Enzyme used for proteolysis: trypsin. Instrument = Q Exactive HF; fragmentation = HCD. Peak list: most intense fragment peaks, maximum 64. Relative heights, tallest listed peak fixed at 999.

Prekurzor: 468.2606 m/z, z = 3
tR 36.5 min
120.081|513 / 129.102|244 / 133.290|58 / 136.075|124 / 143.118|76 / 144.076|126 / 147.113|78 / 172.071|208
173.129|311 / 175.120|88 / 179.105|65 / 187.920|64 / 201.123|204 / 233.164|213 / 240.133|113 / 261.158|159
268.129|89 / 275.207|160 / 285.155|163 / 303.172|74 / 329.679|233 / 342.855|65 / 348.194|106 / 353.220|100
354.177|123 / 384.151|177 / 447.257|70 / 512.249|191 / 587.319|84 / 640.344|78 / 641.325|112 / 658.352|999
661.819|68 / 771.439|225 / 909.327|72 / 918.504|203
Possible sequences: {"NGLSIFLPNGDKK": "secure, 99%"}
Theoretical neutral mass: 1401.7616 Da
Bonds covered: 8 of 12
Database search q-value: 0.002
Peak assignments: 120.081 Imm-F | 129.102 y1-H2O+ | 144.076 a2+ | 147.113 y1+ | 172.071 b2+ | 173.129 internal-LS-CO | 201.123 internal-LS | 233.164 internal-IF-CO | 261.158 internal-IF | 268.129 b3-NH3+ | 275.207 y2+ | 285.155 b3+ | 329.679 y6++ | 348.194 internal-SIF | 354.177 b4-H2O+ | 384.151 internal-PNGD | 447.257 y4+ | 512.249 internal-PNGDK | 640.344 y6-H2O+ | 641.325 y6-NH3+ | 658.352 y6+ | 771.439 y7+ | 918.504 y8+